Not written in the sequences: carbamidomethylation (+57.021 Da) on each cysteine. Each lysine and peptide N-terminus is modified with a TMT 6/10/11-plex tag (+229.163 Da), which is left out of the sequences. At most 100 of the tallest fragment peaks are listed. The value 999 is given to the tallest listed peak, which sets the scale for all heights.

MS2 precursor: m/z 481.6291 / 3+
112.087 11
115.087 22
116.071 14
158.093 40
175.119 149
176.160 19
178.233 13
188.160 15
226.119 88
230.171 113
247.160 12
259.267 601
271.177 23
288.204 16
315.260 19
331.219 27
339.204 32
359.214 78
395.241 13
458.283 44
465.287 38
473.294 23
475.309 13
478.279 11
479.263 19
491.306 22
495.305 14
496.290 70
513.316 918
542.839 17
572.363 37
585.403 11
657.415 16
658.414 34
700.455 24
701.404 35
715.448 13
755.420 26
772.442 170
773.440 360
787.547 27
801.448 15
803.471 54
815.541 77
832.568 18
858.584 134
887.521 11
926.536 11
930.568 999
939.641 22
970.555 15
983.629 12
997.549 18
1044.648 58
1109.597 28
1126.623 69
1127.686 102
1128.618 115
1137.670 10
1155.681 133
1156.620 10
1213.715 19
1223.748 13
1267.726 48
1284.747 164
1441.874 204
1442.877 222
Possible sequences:
  EVKDPQLR, probability 99%
PTMs: only the fixed ones
Formula: C58[13C]8H113N15[15N]2O18
Cleavages seen: 6 of 7
From protein: Spore coat protein F (cotF, P23261)
Taxon: Bacillus subtilis
Precursor neutral mass: 1441.865 Da
Peak assignments: 112.087 Imm-R-NH3, 158.093 y1-NH3, 175.119 y1, 226.119 internal-PQ, 230.171 cleaved tag, 271.177 y2-NH3, 288.204 y2, 331.219 a1, 339.204 internal-PQL, 359.214 b1, 458.283 b2, 473.294 internal-KD, 495.305 y4-H2O, 496.290 y4-NH3, 513.316 y4, 542.839 y7²⁺, 572.363 internal-VKD, 787.547 a3, 815.541 b3, 930.568 b4, 1127.686 a6, 1137.670 b6-H2O, 1155.681 b6, 1442.877 parent

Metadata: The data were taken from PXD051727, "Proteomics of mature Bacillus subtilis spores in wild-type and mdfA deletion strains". Organism: Bacillus subtilis PY79. Sample details: strain: PY79; material: mature spores; extract: high pH reversed-phase peptide fraction; fraction: 3. Digestion: trypsin. The instrument in this experiment was Orbitrap Fusion.